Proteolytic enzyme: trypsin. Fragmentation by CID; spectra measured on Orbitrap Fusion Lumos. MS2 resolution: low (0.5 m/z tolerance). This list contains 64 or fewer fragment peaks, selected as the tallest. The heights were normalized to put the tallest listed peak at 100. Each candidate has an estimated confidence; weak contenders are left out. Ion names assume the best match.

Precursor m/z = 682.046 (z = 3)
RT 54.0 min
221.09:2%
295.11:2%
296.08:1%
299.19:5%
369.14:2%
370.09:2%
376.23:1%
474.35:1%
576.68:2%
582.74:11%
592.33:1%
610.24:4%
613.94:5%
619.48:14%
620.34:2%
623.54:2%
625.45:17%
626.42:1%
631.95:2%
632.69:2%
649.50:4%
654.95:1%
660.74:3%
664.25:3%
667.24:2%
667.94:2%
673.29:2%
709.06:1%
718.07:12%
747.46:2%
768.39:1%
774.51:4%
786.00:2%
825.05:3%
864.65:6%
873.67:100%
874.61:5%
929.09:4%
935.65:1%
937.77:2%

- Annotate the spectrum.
  667.24: y10^2
718.07: y11^2
774.51: y12^2
825.05: y13^2
873.67: y14^2
582.74: y14^3
625.45: y15^3
299.19: b3
610.24: b6
649.50: b10^2
864.65: y14-H2O^2
619.48: y15-H2O^3

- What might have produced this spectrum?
  VAQPTITDNK(tmt)DGTVTVR
How sure: 99%

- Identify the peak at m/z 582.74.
  m/z 582.74 = y14^3; the last 14 residues (PTITDNKDGTVTVR), charge 3+.

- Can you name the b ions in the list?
  b3, b6 and b10.

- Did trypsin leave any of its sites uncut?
  The count is 1, after K10.